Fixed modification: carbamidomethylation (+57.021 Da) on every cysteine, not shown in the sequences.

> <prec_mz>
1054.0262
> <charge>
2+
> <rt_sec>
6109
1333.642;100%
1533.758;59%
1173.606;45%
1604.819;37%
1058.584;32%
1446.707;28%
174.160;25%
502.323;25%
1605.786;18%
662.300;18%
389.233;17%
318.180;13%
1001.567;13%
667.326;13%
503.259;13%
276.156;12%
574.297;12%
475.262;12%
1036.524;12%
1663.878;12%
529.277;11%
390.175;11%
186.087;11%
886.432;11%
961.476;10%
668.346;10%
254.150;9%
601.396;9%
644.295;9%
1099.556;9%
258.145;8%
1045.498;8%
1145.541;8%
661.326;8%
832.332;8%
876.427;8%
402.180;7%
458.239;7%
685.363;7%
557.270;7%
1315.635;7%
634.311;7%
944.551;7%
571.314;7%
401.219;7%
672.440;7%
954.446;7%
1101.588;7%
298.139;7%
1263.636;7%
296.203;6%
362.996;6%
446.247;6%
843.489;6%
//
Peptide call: GQFGLASICN(deam)GGGGASAVLIEK
ID confidence: very strong
Modified residues: deamidation on N10
Chemical formula: C90H147N25O31S
Theoretical neutral mass: 2106.0416 Da
Explained intensity: 68%
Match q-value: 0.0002
Neutral mass: 2106.038 Da
Residues whose order the peaks leave open: G1-Q2, F3-G4, G13-S16, E21-K22
Assignments: 276.16 -> y2 +EK | 389.23 -> y3 +I | 502.32 -> y4 +L | 601.40 -> y5 +V | 672.44 -> y6 +A | 944.55 -> y10 | 1001.57 -> y11 +G | 1058.58 -> y12 +G | 1173.61 -> y13 +N(deam) | 1333.64 -> y14 +C | 667.33 -> y14++ | 1446.71 -> y15 +I | 1533.76 -> y16 +S | 1604.82 -> y17 +A | 961.48 -> y20++ +FGL | 186.09 -> b2 +GQ | 390.18 -> b4 +FG | 503.26 -> b5 +L | 574.30 -> b6 +A | 661.33 -> b7 +S | 258.15 -> y2-H2O | 1315.64 -> y14-H2O | 557.27 -> b6-NH3 | 644.30 -> b7-NH3 | 475.26 -> a5 | 1045.50 -> precursor-NH3++ | 318.18 -> int(FGL)

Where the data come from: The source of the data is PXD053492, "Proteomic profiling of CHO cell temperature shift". Species sampled: Cricetulus griseus. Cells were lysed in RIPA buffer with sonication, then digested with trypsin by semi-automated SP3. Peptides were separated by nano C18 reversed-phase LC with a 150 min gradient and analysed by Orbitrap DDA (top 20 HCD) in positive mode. Conditions of this sample: strain: CHO-K1 (monoclonal antibody producing); material: cells; medium: SFM-II; treatment: 37 °C (no shift). Cleaved with trypsin. Instrument: Orbitrap Eclipse (fragmentation by HCD).